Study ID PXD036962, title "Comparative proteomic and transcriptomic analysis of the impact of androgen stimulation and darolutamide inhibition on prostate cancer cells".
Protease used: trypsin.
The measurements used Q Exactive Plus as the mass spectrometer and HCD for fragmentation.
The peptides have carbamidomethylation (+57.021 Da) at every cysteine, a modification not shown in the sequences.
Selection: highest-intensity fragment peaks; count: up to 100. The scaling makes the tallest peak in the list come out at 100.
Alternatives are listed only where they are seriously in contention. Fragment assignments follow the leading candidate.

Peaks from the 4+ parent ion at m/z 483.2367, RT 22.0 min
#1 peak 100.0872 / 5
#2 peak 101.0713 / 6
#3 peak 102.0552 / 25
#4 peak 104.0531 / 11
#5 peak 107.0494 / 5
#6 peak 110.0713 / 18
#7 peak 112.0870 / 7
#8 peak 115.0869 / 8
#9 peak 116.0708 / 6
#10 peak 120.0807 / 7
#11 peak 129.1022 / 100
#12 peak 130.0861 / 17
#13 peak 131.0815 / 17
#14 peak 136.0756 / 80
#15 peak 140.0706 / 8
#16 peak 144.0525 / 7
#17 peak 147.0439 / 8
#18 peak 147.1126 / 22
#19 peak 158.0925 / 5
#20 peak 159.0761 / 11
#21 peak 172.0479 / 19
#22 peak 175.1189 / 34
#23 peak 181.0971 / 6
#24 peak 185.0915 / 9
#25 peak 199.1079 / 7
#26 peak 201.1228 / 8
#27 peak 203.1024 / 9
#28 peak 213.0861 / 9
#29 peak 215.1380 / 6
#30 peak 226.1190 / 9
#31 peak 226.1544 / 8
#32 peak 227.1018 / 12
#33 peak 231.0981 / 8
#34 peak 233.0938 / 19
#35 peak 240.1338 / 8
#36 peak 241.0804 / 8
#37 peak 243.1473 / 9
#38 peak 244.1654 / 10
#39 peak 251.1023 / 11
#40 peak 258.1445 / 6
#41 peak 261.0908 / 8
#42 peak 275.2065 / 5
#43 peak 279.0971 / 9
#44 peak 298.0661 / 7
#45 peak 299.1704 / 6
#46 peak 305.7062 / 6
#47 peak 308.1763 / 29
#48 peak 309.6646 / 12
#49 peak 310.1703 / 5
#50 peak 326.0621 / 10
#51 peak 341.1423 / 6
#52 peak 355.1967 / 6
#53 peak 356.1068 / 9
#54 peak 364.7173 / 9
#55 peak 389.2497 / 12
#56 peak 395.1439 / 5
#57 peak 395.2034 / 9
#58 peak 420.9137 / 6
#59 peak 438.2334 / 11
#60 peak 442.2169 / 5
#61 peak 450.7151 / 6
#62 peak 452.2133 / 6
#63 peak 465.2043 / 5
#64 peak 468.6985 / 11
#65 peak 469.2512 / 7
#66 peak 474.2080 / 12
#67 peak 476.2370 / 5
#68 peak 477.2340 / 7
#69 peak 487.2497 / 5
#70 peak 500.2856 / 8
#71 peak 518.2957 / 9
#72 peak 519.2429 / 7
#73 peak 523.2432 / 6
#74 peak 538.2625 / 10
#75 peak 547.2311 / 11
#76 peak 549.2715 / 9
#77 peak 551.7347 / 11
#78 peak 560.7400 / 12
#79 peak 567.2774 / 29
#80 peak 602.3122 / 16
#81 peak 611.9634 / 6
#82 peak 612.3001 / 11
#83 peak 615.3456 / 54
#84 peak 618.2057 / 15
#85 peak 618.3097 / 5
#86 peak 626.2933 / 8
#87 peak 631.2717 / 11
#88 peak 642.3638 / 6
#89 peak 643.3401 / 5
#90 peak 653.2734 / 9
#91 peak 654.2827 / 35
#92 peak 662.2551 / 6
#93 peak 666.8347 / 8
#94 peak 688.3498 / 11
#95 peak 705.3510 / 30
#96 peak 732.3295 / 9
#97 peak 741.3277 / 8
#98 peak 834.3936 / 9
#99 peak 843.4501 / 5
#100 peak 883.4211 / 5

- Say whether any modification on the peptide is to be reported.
  Yes (oxidation on M7).

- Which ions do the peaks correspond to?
  a1 = 102.0552 | Imm-M = 104.0531 | y1-H2O = 129.1022 | y1-NH3 = 130.0861 | y1 = 147.1126 | a2 = 203.1024 | b2-H2O = 213.0861 | b2 = 231.0981 | y2 = 275.2065 | y5-H2O++ = 299.1704 | y5++ = 308.1763 | PEN internal = 341.1423 | KPE internal = 355.1967 | y6++ = 364.7173 | y3 = 389.2497 | b4-H2O = 438.2334 | y4-H2O = 500.2856 | y4 = 518.2957 | y14+++ = 567.2774 | y5 = 615.3456 | PM[+15.9949]EED internal = 618.2057 | y7 = 843.4501

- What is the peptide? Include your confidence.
  ETKPEPM[+15.9949]EEDLPENKK
Estimated confidence: 0.99

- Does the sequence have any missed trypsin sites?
  Missed sites: 1, after K15.

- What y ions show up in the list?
  y1, y2, y3, y4, y5, y6, y7 and y14.